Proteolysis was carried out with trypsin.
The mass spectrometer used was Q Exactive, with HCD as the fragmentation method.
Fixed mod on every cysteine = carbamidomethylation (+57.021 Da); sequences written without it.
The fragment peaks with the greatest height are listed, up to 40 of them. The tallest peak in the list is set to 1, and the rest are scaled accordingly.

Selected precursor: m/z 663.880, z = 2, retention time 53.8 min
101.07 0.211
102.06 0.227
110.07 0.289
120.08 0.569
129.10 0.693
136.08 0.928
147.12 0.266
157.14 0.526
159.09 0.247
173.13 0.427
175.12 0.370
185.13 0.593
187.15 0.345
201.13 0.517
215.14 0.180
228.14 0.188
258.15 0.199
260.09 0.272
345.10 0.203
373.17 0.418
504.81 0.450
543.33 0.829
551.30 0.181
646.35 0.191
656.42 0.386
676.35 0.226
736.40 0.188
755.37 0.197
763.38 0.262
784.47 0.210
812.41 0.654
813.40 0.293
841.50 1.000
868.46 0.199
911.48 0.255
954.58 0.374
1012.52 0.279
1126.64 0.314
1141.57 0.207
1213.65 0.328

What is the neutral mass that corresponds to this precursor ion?
Result 1325.745 Da; calc: (m/z − 1.00728) × 2.

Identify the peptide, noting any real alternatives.
LSGDLGQLPTGIR
Match confidence: high, 99%

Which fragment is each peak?
175.12	y1
543.33	y5
656.42	y6
784.47	y7
841.50	y8
954.58	y9
1126.64	y11
1213.65	y12
201.13	b2
373.17	b4
173.13	a2
260.09	internal-SGD
101.07	imm. Q

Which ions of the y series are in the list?
y1, y5, y6, y7, y8, y9, y11 and y12.

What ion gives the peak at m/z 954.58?
The identity of the m/z 954.58 peak is y9: the last 9 residues (LGQLPTGIR), charge 1+.

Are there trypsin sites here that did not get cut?
No missed sites.

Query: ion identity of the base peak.
m/z 841.50 is due to y8, that is, the last 8 residues (GQLPTGIR), charge 1+.